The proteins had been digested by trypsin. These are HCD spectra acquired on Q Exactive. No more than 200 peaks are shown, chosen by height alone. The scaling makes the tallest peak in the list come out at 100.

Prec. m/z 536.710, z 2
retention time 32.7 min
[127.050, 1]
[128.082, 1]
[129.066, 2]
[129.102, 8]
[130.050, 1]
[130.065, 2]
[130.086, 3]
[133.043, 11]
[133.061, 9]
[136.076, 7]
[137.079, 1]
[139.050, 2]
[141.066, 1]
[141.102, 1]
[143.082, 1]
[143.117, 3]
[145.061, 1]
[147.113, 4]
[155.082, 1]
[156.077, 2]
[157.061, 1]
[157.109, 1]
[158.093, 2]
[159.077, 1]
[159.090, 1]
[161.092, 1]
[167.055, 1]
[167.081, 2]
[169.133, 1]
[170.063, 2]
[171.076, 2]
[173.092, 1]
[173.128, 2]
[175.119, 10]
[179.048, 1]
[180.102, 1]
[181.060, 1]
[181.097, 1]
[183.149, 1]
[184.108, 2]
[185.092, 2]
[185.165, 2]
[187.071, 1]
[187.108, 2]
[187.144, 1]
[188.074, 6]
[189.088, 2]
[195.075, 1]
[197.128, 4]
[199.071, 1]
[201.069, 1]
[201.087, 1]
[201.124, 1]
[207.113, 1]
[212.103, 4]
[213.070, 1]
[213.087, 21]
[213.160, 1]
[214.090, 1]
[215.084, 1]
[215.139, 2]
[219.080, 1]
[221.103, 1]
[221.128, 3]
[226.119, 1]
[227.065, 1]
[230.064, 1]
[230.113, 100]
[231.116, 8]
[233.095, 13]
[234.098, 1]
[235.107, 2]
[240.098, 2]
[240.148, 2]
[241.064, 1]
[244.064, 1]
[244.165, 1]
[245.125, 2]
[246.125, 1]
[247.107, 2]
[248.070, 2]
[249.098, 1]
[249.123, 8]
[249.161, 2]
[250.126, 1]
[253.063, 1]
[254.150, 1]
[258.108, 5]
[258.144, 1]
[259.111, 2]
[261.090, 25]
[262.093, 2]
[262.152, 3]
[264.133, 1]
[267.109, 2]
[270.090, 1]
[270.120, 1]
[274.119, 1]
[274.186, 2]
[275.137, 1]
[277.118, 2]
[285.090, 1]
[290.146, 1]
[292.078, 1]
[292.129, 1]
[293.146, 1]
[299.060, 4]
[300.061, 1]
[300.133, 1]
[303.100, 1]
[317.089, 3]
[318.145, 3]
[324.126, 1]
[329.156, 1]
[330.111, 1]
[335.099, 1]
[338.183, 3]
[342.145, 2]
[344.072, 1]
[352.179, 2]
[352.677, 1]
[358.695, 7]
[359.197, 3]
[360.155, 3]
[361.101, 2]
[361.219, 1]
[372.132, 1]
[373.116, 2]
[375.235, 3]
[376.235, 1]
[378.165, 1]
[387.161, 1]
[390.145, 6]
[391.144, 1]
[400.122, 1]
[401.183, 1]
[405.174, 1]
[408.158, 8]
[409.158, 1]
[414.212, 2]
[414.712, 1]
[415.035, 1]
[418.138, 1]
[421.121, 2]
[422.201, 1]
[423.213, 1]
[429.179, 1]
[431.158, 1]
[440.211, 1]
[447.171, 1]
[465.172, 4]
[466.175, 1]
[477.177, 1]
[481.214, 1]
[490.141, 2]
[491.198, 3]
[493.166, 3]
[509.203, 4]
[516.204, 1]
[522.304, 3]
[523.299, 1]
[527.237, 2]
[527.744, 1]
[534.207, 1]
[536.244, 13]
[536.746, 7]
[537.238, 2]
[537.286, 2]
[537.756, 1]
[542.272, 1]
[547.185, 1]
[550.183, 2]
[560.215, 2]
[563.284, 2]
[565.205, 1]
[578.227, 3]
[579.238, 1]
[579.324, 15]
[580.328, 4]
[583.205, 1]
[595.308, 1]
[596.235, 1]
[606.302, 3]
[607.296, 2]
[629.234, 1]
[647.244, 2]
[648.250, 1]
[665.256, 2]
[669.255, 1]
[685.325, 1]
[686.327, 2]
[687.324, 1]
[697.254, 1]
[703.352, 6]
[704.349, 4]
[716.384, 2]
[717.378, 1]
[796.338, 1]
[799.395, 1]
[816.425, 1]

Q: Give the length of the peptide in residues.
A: The peptide has 9 residues.

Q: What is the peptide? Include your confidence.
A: MEFTSSC[Carbamidomethyl]PN, very strong, 99%

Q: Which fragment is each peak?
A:
ion	m/z
imm C(cam)	133.043
y1	133.061
internal TS-CO	161.092
internal TS-H2O	171.076
internal TS	189.088
y2-H2O	212.103
y2-NH3	213.087
y2-NH3 M+1	214.090
internal FT-CO	221.128
y2	230.113
y2 M+1	231.116
a2	233.095
a2 M+1	234.098
internal SC[Carbamidomethyl]	248.070
internal FT	249.123
internal FT M+1	250.126
b2	261.090
b2 M+1	262.093
internal EF	277.118
internal SSC[Carbamidomethyl]-H2O	317.089
internal SSC[Carbamidomethyl]	335.099
internal EFT-H2O	360.155
y3-H2O	372.132
y3-NH3	373.116
internal EFT	378.165
y3	390.145
y3 M+1	391.144
b3	408.158
b3 M+1	409.158
y4	477.177
a4	481.214
b4-H2O	491.198
b4	509.203
y5-NH3	547.185
b5-H2O	578.227
b5	596.235
y6-H2O	647.244
y6-H2O M+1	648.250
y6	665.256